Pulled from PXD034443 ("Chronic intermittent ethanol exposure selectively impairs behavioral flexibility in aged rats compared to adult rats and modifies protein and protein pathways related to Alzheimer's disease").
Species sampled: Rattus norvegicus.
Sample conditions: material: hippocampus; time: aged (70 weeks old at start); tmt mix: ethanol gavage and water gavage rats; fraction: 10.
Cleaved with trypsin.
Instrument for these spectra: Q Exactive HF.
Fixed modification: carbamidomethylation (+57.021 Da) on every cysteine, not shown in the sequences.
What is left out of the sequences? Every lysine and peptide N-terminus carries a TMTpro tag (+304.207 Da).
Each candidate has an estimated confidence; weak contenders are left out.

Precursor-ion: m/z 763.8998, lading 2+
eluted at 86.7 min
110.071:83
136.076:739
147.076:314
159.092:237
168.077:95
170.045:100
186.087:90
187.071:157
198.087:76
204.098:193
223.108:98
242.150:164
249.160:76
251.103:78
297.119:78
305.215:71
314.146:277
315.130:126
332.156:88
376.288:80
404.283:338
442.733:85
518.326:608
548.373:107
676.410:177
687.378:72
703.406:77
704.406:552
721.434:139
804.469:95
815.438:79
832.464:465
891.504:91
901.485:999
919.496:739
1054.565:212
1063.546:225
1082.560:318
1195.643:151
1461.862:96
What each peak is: 147.08 (y1) | 204.10 (y2) | 332.16 (y3) | 404.28 (b1) | 518.33 (b2) | 704.41 (b3) | 832.46 (b4) | 919.50 (b5) | 1082.56 (b6) | 1195.64 (b7) | 186.09 (y2-H2O) | 187.07 (y2-NH3) | 314.15 (y3-H2O) | 315.13 (y3-NH3) | 687.38 (b3-NH3) | 815.44 (b4-NH3) | 901.49 (b5-H2O) | 376.29 (a1) | 676.41 (a3) | 804.47 (a4) | 891.50 (a5) | 1054.57 (a6) | 223.11 (internal SY-CO) | 242.15 (internal LQ) | 251.10 (internal SY) | 136.08 (immonium Y) | 159.09 (immonium W) | 305.22 (tag ion)
Candidate peptides:
* VNWQSYLQGQ: 99%
Modified residues: only the fixed ones
Molecular formula: C63[13C]7H104N16[15N]2O20
Precursor mass error: +0.0 ppm
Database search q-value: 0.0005
Neutral mass: 1525.785 Da
Termini: one end was not made by the enzyme